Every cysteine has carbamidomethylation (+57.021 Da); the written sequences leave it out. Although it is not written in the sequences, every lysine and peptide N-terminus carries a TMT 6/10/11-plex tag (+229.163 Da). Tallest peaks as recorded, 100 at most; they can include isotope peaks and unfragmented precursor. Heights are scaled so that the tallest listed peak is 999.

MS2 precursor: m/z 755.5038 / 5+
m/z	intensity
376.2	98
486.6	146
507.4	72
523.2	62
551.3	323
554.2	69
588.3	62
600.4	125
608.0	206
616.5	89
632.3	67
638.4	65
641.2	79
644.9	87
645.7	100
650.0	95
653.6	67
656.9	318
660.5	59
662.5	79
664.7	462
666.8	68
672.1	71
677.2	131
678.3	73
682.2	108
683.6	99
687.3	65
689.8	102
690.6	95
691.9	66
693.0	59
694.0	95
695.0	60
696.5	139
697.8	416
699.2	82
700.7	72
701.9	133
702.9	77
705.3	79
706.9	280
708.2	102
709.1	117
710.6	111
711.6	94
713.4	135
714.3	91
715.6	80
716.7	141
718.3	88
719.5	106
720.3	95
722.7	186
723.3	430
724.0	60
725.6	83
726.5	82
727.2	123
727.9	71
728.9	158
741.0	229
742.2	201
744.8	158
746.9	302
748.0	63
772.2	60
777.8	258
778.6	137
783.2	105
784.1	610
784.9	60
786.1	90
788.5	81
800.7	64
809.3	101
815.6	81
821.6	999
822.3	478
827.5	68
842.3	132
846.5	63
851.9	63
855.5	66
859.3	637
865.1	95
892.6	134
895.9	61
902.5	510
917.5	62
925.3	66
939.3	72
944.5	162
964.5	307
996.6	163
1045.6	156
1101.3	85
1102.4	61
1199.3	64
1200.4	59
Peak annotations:
- y20+++, 821.6
- y21+++, 859.3
- y19+++, 784.1
- y22+++, 902.5
- y16+++, 664.7
- y17+++, 697.8
- b9++, 656.9
- y24+++, 964.5
- y16++, 996.6
- y10++, 696.5
- b8, 1199.3
- b3, 588.3
- b8 isotope, 1200.4
Top hit: EDNS(ph)EGEEILEEVGGDLEEEDDHHM(ox)EFCR - secure
Formula: C147[13C]4H227N39[15N]O67PS2 | Protein's organism: Homo sapiens | Neutral mass: 3772.483 Da

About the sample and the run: The origin of the sample is Homo sapiens. The study asks how the liver proteome and phosphoproteome change when chronic hepatitis C is treated with direct-acting antivirals. Paired liver biopsies from 8 patients, taken before and immediately after treatment, were TMT-labelled and analysed for global proteins and phosphopeptides. Sample conditions: material: liver biopsy; clinical group: chronic hepatitis C virus infection; treatment: before and after direct-acting antiviral therapy mixed in TMT plex. Data were collected on Orbitrap Fusion. Fragment m/z values are accurate only to about 0.5.